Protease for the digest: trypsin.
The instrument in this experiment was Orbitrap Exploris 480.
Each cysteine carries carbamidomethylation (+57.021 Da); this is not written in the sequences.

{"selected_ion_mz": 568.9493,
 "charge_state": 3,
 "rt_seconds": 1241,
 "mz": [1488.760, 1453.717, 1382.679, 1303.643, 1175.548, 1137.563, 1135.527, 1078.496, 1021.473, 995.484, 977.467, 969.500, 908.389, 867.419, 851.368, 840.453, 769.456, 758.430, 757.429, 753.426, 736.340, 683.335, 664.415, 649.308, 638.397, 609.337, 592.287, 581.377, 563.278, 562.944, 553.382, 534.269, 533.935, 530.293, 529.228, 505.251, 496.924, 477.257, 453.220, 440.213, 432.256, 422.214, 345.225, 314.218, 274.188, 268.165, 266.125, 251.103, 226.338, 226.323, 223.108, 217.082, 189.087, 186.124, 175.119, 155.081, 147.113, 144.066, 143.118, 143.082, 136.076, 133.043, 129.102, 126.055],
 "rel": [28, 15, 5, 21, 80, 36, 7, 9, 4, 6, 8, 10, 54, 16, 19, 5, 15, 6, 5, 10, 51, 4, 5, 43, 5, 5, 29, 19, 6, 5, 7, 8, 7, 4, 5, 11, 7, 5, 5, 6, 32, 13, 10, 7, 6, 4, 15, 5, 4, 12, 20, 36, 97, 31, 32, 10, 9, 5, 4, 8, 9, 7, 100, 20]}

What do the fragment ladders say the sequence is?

Given a precursor m/z of 568.9493 and a charge of 3+, the neutral mass equals 1703.826 Da.

With water plus a proton (19.018) as the starting point, the y ladder from the C-terminus reads:
y1 175.119: +156.101 = R
y2 274.188: +99.069 = V
y3 345.225: +71.037 = A
y4 432.256: +87.031 = S
y5 592.287: +160.031 = C(+57.02)
y6 649.308: +57.021 = G
y7 736.340: +87.032 = S
y8 851.368: +115.028 = D
y9 908.389: +57.021 = G
y10 1021.473: +113.084 = L/I
y11 1078.496: +57.023 = G
y12 1175.548: +97.052 = P
y13 1303.643: +128.095 = K
y15 1488.760: +185.117 = a gap, perhaps G + K
Remainder from the last y ion to MH+: 216.07 = a gap, perhaps D + T, or E + S

b series, read from the N-terminus, beginning at a proton (1.007):
b2 217.082: +216.075 = a gap, perhaps D + T, or E + S
b ion 530.293: +313.211 = a stretch of undetermined residues
b ion 969.500: +439.207 = a stretch of undetermined residues

Result: <216.075><185.117>KPGLGDSGCSAVR, incomplete where a mass is shown. L = Leu or Ile.

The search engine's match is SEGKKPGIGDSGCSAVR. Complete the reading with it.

216.075 = SE (calculated 216.075)
185.117 = GK (calculated 185.116)
The peptide's calculated mass is 1703.826 Da.

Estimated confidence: high
Assignments: 189.087 -> a2 | 1175.548 -> y12 | 908.389 -> y9 | 736.340 -> y7 | 649.308 -> y6 | 217.082 -> b2 | 175.119 -> y1 | 432.256 -> y4 | 186.124 -> GK internal | 592.287 -> y5 | 1488.760 -> y15 | 1303.643 -> y13 | 851.368 -> y8 | 345.225 -> y3 | 969.500 -> b10 | 155.081 -> PG internal | 1078.496 -> y11 | 496.924 -> y15^3 | 133.043 -> imm C(cam) | 314.218 -> GKK internal | 274.188 -> y2 | 440.213 -> PGIGD internal | 563.278 -> parent-NH3^3 | 562.944 -> parent-H2O^3 | 609.337 -> b6-H2O | 1021.473 -> y10 | 268.165 -> PGI internal | 530.293 -> b5